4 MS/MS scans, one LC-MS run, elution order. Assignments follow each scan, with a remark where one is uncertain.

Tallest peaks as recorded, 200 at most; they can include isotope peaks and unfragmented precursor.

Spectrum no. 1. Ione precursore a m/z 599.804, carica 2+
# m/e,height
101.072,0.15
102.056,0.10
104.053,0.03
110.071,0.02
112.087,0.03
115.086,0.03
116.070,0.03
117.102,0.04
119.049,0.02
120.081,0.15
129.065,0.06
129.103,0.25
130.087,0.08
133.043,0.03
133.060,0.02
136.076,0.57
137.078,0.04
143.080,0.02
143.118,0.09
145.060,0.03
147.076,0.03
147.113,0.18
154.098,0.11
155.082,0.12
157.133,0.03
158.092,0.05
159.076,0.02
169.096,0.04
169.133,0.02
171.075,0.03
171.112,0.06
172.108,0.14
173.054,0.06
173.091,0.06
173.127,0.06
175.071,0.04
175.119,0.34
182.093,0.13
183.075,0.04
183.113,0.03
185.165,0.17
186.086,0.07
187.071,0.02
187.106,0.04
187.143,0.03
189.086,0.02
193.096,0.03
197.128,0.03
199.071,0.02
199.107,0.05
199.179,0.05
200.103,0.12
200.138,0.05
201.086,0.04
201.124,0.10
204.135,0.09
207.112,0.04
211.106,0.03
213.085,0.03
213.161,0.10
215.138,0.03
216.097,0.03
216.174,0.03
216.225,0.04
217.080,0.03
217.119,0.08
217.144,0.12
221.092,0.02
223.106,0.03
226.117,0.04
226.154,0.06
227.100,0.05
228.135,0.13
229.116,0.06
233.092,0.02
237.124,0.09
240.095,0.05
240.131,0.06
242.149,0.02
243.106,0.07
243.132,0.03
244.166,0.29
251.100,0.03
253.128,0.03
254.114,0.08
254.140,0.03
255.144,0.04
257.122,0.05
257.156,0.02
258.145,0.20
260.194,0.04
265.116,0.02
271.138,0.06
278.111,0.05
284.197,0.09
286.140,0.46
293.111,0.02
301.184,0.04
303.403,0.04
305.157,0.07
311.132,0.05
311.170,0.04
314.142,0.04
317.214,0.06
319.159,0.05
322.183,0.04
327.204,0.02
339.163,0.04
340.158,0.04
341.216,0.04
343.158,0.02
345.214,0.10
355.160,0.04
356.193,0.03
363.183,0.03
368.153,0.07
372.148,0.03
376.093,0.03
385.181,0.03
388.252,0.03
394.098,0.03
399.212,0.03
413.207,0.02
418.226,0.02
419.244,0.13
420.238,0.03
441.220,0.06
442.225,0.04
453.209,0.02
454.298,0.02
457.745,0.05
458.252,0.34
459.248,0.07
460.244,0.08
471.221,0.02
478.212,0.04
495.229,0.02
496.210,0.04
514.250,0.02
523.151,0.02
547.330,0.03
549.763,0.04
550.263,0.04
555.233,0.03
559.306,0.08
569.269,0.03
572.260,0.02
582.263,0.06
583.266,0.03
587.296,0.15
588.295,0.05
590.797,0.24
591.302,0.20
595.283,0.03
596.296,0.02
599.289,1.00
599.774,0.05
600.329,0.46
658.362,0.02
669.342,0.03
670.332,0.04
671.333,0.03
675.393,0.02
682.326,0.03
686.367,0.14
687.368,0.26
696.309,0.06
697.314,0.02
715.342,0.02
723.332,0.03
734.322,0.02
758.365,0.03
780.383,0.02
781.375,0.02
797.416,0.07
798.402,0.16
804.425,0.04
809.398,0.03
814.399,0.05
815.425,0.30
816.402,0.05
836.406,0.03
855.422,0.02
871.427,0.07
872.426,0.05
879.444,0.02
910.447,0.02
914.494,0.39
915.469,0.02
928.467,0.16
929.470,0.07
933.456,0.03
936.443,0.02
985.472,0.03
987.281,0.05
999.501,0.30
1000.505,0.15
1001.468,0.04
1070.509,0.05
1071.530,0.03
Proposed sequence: QAAGGQVEPWR
Reliability: 0.99
Bonds covered: 7 of 10 | Precursor neutral mass: 1197.593 Da
Ions assigned:
a1+: 101.072
imm. E: 102.056
imm. R-NH3: 112.087
y1-NH3+: 158.092
a2+: 172.108
y1+: 175.119
b2-H2O+: 182.093
b2-NH3+: 183.075
AGG internal: 186.086
b2+: 200.103
b3-H2O+: 253.128
b3-NH3+: 254.114
b3+: 271.138
b4-NH3+: 311.132
b5-NH3+: 368.153
b5+: 385.181
y3-NH3+: 441.220
y3-NH3+ isotope: 442.225
y3+: 458.252
b6-H2O+: 495.229
b6-NH3+: 496.210
y4+: 587.296
y4+ isotope: 588.295
p-H2O++: 590.797
p-H2O++ isotope: 591.302
b7-NH3+: 595.283
y5-NH3+: 669.342
y5+: 686.367
b8-H2O+: 723.332
y8-H2O+: 910.447
y8+: 928.467
y8+ isotope: 929.470
y9+: 999.501
y9+ isotope: 1000.505

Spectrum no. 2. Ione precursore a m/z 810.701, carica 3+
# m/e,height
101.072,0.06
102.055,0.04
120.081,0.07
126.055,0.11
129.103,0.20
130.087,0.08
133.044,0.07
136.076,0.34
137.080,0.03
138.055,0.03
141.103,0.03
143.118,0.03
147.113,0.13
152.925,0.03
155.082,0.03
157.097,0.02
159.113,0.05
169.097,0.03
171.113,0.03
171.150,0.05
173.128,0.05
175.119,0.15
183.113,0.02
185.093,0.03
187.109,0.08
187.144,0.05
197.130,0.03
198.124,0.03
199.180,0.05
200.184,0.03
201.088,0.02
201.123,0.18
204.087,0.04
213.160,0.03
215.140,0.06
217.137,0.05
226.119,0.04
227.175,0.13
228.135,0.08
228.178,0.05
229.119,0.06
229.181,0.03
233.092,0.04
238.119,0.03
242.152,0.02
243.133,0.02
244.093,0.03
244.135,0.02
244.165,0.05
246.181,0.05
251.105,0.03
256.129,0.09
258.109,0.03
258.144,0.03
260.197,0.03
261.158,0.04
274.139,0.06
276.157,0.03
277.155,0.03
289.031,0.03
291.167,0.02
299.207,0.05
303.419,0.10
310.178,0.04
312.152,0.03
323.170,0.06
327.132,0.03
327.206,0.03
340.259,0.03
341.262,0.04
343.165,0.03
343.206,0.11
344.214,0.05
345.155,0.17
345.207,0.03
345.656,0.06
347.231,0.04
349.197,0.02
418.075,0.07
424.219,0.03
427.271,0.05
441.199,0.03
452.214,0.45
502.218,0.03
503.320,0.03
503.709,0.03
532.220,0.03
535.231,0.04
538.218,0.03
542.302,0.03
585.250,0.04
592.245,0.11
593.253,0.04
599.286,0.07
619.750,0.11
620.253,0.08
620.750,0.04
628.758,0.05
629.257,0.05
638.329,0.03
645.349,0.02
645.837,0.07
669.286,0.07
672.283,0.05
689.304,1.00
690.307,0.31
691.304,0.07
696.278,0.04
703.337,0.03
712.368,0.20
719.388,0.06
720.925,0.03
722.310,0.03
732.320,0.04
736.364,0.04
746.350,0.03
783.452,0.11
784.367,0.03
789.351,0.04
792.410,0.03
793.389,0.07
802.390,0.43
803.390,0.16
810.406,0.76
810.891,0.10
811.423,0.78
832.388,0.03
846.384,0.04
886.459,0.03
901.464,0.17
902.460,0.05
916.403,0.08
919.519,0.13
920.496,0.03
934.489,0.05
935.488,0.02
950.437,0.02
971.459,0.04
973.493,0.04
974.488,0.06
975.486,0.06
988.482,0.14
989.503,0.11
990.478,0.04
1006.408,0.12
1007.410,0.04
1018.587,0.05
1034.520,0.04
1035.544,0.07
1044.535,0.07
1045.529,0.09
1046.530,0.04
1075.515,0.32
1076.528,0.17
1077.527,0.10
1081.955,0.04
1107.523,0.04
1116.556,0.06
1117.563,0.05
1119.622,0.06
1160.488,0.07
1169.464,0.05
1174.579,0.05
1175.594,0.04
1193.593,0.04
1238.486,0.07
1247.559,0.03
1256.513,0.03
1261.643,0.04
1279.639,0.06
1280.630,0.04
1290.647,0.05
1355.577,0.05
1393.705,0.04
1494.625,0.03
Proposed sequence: KAVQN(+0.98)SC(+57.02)GC(+57.02)YSVSSVLPGC(+57.02)AER
Reliability: 0.95
Bonds covered: 16 of 21 | Precursor neutral mass: 2429.081 Da
Ions assigned:
imm. Q: 101.072
imm. E: 102.055
imm. C(cam): 133.044
imm. Y: 136.076
imm. Y isotope: 137.080
b3-H2O++: 141.103
AV-CO internal: 143.118
PG internal: 155.082
SV-CO internal: 159.113
SV-H2O internal: 169.097
AV internal: 171.113
y1+: 175.119
b2-NH3+: 183.113
SV internal: 187.109
AE internal: 201.088
VL internal: 213.160
VQ internal: 228.135
YS-H2O internal: 233.092
QN(+0.98) internal: 244.093
YS internal: 251.105
SVS-H2O internal: 256.129
SVS internal: 274.139
b3+: 299.207
y6++: 345.155
y6++ isotope: 345.656
b4+: 427.271
b9++: 503.709
y4+: 535.231
b5+: 542.302
b10++: 585.250
y5+: 592.245
y5+ isotope: 593.253
b11-H2O++: 619.750
b11-H2O++ isotope: 620.253
b11-H2O++ 2nd isotope: 620.750
b11++: 628.758
b11++ isotope: 629.257
b12-H2O++: 669.286
y6-NH3+: 672.283
y6+: 689.304
y6+ isotope: 690.307
y7-H2O+: 784.367
b7+: 789.351
y7+: 802.390
y7+ isotope: 803.390
b8+: 846.384
y8+: 901.464
y8+ isotope: 902.460
y9-NH3+: 971.459
y9+: 988.482
b9+: 1006.408
b9+ isotope: 1007.410
y10+: 1075.515
y10+ isotope: 1076.528
y10+ 2nd isotope: 1077.527
b10+: 1169.464
y11+: 1174.579
b11-H2O+: 1238.486
b11+: 1256.513
y12+: 1261.643
b12+: 1355.577

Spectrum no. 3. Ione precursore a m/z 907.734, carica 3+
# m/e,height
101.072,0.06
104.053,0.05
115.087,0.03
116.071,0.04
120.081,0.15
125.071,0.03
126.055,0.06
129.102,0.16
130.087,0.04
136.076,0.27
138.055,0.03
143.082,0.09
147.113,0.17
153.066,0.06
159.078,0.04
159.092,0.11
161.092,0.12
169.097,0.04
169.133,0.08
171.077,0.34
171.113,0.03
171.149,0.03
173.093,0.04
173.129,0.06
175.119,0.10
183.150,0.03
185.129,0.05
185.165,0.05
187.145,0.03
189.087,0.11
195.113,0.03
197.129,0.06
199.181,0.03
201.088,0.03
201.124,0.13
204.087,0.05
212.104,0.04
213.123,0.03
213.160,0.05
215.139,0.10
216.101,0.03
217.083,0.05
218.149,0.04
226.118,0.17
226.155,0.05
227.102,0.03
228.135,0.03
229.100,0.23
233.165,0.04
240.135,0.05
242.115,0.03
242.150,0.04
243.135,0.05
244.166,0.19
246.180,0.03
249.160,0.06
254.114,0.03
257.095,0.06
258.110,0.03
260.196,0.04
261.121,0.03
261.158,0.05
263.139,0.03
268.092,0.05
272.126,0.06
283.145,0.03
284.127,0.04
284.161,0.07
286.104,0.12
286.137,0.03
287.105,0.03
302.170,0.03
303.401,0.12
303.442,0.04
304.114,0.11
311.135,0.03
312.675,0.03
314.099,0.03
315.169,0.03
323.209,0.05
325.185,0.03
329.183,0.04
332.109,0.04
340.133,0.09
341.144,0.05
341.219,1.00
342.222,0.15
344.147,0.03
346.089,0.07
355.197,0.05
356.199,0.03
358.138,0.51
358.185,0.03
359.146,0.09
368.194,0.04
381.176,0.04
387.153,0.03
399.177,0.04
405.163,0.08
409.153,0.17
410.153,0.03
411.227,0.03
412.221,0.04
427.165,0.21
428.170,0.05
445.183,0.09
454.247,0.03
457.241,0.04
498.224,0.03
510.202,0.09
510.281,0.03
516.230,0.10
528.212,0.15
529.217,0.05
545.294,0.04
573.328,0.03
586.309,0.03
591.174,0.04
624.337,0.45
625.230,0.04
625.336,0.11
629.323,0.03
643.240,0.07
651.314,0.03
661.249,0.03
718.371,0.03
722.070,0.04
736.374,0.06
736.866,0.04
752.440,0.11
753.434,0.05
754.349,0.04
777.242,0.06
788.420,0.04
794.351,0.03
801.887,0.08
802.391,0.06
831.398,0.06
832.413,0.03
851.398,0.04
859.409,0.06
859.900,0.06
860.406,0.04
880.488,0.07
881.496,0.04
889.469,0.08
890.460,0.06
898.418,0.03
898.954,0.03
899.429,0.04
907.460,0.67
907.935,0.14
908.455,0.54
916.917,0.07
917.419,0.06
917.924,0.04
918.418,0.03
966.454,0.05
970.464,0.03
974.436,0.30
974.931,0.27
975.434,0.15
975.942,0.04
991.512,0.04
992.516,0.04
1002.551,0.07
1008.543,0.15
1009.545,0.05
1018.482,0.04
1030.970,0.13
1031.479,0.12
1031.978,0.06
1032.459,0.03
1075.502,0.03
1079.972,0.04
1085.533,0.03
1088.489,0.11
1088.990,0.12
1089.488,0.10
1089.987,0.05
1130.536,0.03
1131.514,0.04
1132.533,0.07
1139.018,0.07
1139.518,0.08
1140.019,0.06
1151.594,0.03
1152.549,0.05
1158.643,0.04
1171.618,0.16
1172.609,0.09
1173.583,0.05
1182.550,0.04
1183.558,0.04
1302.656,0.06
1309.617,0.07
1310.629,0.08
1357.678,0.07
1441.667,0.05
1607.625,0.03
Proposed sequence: C(+39.99)ITSTDIDDDMNWYQQKPGEPPK
Reliability: 0.75
Close rivals: something else, probability 0.25
Precursor neutral mass: 2720.180 Da
Ions assigned:
imm. Q: 101.072
imm. M: 104.053
y1-H2O+: 129.102
y1-NH3+: 130.087
imm. Y: 136.076
y1+: 147.113
imm. W: 159.092
TS-CO internal: 161.092
TS-H2O internal: 171.077
y3++: 171.113
IT-CO internal: 187.145
TS internal: 189.087
PP internal: 195.113
IT-H2O internal: 197.129
IT internal: 215.139
TD internal: 217.083
y2-H2O+: 226.155
EP internal: 227.102
a2+: 229.100
y2+: 244.166
b2+: 257.095
PGE internal: 284.127
ITS-H2O internal: 284.161
STD-H2O internal: 286.104
STD-H2O internal isotope: 287.105
ITS internal: 302.170
STD internal: 304.114
y6++: 312.675
y3-H2O+: 323.209
b3-H2O+: 340.133
y3+: 341.219
y3+ isotope: 342.222
DID internal: 344.147
DDD internal: 346.089
b3+: 358.138
PGEP internal: 381.176
TSTD internal: 405.163
KPGE internal: 412.221
b4-H2O+: 427.165
b4-H2O+ isotope: 428.170
b4+: 445.183
b5-H2O+: 528.212
b5-H2O+ isotope: 529.217
y10++: 586.309
y6+: 624.337
y6+ isotope: 625.336
b6-H2O+: 643.240
b6+: 661.249
y12++: 736.374
y7+: 752.440
y13++: 801.887
y13++ isotope: 802.391
y14++: 859.409
y8+: 880.488
y8+ isotope: 881.496
y15++: 916.917
y15++ isotope: 917.419
y15++ 2nd isotope: 917.924
y15++ 3rd isotope: 918.418
y16++: 974.436
y16++ isotope: 974.931
y16++ 2nd isotope: 975.434
y16++ 3rd isotope: 975.942
y9-NH3+: 991.512
y9-NH3+ isotope: 992.516
y9+: 1008.543
y9+ isotope: 1009.545
y17++: 1030.970
y17++ isotope: 1031.479
y17++ 2nd isotope: 1031.978
y18-NH3++: 1079.972
y18++: 1088.489
y18++ isotope: 1088.990
y18++ 2nd isotope: 1089.488
y18++ 3rd isotope: 1089.987
y19++: 1139.018
y19++ isotope: 1139.518
y19++ 2nd isotope: 1140.019
y10+: 1171.618
y20++: 1182.550
y11+: 1357.678

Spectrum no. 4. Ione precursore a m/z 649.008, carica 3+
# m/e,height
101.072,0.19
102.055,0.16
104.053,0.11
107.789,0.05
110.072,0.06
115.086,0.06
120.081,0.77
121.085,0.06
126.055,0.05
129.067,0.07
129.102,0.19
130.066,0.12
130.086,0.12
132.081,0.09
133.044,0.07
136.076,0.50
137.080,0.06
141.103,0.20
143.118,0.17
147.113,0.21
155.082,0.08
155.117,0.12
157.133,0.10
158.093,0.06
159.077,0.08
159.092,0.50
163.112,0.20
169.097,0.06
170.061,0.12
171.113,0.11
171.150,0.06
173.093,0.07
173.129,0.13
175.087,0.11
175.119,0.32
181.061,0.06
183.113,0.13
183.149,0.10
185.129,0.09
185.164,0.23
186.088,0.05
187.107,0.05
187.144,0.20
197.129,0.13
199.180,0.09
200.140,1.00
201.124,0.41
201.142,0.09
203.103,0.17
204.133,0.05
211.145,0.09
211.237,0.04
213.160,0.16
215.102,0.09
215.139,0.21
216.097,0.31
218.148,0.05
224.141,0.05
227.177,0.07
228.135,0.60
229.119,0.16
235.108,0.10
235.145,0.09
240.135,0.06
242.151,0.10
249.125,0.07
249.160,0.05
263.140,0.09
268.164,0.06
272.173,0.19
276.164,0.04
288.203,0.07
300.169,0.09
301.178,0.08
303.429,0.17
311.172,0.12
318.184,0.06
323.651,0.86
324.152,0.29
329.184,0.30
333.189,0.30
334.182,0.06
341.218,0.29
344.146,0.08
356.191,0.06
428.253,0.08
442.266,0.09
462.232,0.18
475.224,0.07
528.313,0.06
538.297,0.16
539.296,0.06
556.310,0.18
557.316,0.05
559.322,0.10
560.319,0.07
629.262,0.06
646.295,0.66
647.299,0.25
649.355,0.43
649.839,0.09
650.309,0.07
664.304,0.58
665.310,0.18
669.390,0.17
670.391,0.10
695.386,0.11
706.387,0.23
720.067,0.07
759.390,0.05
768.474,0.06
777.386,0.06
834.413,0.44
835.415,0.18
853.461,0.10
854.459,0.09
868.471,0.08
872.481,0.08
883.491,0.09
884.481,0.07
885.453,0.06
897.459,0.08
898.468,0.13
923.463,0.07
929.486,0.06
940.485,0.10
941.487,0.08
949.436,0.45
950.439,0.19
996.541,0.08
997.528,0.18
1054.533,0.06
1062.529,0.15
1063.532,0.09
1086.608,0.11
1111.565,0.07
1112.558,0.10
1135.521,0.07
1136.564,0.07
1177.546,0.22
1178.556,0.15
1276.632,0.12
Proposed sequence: NILSQIVDIDGIW(+15.99)EGTR
Reliability: 0.90
Bonds covered: 15 of 16 | Precursor neutral mass: 1944.002 Da
Ions assigned:
imm. Q: 101.072
imm. E: 102.055
GI-CO internal: 143.118
y1-NH3+: 158.093
GT internal: 159.077
imm. W: 159.092
GI internal: 171.113
LS-CO internal: 173.129
y1+: 175.119
LS-H2O internal: 183.113
IV-CO internal: 185.164
VD-CO internal: 187.107
IL-CO internal: 199.180
a2+: 200.140
LS internal: 201.124
a2+ isotope: 201.142
IV internal: 213.160
VD internal: 215.102
SQ internal: 216.097
IL internal: 227.177
b2+: 228.135
DI internal: 229.119
QI internal: 242.151
y2+: 276.164
LSQ-H2O internal: 311.172
y5-H2O++: 323.651
y5-H2O++ isotope: 324.152
LSQ internal: 329.184
y3+: 333.189
b3+: 341.218
DID internal: 344.146
b4+: 428.253
ILSQ internal: 442.266
y4+: 462.232
y8++: 475.224
a5+: 528.313
b5-H2O+: 538.297
b5-H2O+ isotope: 539.296
b5+: 556.310
b5+ isotope: 557.316
y5-H2O+: 646.295
y5-H2O+ isotope: 647.299
y5+: 664.304
y5+ isotope: 665.310
b6+: 669.390
b6+ isotope: 670.391
y13++: 759.390
b7+: 768.474
y6+: 777.386
y7+: 834.413
y7+ isotope: 835.415
b8+: 883.491
y8+: 949.436
y8+ isotope: 950.439
y9+: 1062.529
y9+ isotope: 1063.532
y10+: 1177.546
y10+ isotope: 1178.556
y11+: 1276.632

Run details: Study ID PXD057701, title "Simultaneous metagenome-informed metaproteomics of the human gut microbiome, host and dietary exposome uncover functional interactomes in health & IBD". Organisms in this study: Homo sapiens and Mus musculus. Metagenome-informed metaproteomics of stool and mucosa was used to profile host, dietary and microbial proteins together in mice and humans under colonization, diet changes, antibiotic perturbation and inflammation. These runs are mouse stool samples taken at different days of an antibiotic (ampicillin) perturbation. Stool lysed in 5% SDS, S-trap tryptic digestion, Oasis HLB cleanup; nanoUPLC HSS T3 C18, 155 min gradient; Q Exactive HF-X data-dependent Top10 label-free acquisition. The enzyme used for digestion was trypsin. Ions fragmented via HCD.